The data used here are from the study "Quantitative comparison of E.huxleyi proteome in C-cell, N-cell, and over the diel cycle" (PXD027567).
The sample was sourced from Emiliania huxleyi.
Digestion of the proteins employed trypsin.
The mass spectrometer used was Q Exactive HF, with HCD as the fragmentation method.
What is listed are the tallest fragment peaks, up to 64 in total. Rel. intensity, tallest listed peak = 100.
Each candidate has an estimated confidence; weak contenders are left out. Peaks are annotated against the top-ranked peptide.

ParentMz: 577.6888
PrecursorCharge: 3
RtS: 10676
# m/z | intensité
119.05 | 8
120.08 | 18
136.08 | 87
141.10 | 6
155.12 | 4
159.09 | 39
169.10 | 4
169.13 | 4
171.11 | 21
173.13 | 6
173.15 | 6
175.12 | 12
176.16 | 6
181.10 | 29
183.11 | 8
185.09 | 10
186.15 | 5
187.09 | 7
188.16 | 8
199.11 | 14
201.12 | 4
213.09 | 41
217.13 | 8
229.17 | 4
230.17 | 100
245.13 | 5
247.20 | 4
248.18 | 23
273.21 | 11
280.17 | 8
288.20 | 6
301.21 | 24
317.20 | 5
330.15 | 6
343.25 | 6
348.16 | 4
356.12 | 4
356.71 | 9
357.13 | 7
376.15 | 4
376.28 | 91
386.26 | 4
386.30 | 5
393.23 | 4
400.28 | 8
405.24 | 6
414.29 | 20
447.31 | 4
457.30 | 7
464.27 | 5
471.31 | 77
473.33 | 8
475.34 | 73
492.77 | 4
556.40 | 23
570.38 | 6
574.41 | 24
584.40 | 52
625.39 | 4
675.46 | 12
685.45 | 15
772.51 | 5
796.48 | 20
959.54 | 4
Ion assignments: y1 +K[TMT6plex] (376.28) | y2 +V (475.34) | y3 +V (574.41) | y4 +T (675.46) | y5 +P (772.51) | b1 +[TMT6plex]-A (301.21) | b2 +L (414.29) | b3 +G (471.31) | b4 +I (584.40) | b6 +PD (796.48) | b7 +Y (959.54) | y3-H2O (556.40) | a1 (273.21) | a2 (386.30) | int. LG (171.11) | int. TV-CO (173.13) | int. PT-H2O (181.10) | int. TV-H2O (183.11) | int. PD-CO (185.09) | int. PT (199.11) | int. TV (201.12) | int. PD (213.09) | int. PDY (376.15) | Y immonium (136.08) | whole tag (230.17)
Peptide call: [TMT6plex]-ALGIPDYPTVVK[TMT6plex] (99%)
Mods: a TMT 6/10/11-plex tag on the N-terminus and a TMT 6/10/11-plex tag on K12; Molecular formula: C76[13C]8H137N15[15N]2O21; Precursor error: +3.6 ppm; Backbone bonds with an ion: 10 of 11; Protein match: Bromo domain-containing protein (EMIHUDRAFT_441219, R1DHZ2); Location: 169-180; Residues the ladder does not order: P5-D6